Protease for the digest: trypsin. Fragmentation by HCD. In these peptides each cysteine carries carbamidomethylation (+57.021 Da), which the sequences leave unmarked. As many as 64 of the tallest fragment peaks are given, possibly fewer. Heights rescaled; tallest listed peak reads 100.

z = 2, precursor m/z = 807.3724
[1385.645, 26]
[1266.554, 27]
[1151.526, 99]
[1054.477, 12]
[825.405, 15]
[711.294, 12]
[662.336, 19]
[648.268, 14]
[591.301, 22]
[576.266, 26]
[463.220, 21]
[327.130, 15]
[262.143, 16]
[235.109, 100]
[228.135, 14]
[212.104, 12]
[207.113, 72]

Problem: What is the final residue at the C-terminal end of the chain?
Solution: Residue: lysine (K).

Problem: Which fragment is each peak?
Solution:
262.143 y2
591.301 y5
662.336 y6
825.405 y7
1054.477 y9
1151.526 y10
576.266 y10^2
1266.554 y11
235.109 b2
463.220 b4
207.113 a2
212.104 internal PN
327.130 internal DPN
648.268 internal PNDYAS

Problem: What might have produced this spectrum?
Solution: YALDPNDYASIEDK
How sure: very high
Lower-ranked matches: none

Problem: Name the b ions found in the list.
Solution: b2 and b4.

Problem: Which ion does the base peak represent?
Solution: For m/z 235.109, the assignment is b2: the first 2 residues (YA), charge 1+.